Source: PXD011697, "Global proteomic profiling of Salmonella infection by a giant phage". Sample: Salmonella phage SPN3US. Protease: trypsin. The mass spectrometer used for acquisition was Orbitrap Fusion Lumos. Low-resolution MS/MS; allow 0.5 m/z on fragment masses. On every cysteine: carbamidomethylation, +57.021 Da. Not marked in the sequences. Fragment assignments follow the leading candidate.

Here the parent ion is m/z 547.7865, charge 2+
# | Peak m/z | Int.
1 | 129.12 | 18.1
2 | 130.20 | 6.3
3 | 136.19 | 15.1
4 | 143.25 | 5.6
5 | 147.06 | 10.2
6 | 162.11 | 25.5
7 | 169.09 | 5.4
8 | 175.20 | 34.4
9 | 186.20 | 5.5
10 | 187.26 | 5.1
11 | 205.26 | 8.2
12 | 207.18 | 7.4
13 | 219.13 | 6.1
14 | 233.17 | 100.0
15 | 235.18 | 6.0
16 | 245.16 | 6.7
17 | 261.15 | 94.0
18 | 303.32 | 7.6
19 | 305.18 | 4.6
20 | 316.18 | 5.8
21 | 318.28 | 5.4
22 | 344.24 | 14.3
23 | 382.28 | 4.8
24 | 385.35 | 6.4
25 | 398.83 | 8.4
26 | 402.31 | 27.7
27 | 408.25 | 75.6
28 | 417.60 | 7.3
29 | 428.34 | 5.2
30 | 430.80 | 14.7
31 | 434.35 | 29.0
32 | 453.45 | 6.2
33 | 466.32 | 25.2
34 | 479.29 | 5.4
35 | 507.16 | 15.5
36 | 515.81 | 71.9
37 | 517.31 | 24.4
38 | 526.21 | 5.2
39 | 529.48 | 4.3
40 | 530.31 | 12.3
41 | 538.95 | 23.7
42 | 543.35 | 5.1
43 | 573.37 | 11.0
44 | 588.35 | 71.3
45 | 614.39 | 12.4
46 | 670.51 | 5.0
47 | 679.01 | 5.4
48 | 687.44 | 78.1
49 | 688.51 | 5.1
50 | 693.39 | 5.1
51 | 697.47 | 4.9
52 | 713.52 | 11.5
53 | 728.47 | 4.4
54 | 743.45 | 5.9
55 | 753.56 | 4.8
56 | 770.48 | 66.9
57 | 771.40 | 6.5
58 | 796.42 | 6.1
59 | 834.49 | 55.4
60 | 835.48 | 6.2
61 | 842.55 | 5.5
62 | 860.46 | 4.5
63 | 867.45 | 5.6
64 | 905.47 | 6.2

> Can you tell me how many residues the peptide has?
9 residues.

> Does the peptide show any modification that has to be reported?
Yes, namely an acetaldehyde adduct on the N-terminus and oxidation on M3.

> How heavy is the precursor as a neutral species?
1093.558 Da, from (m/z − 1.00728) × 2.

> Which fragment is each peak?
175.20 is y1+, 303.32 is y2+, 402.31 is y3+, 517.31 is y4+, 588.35 is y5+, 687.44 is y6+, 344.24 is y6++, 834.49 is y7+, 905.47 is y8+, 261.15 is b2+, 408.25 is b3+, 507.16 is b4+, 693.39 is b6+, 385.35 is y3-NH3+, 670.51 is y6-NH3+, 162.11 is a1+, 233.17 is a2+, 479.29 is a4+, 538.95 is p-H2O++, 136.19 is immonium Y, 688.51 is y6+ M+1, 835.48 is y7+ M+1

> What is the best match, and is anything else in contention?
(+26)-YAM(ox)VADVKR [85%]; alternatively something else [15%]

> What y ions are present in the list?
y1, y2, y3, y4, y5, y6, y7 and y8.

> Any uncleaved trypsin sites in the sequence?
Yes; the enzyme missed 1, after K8.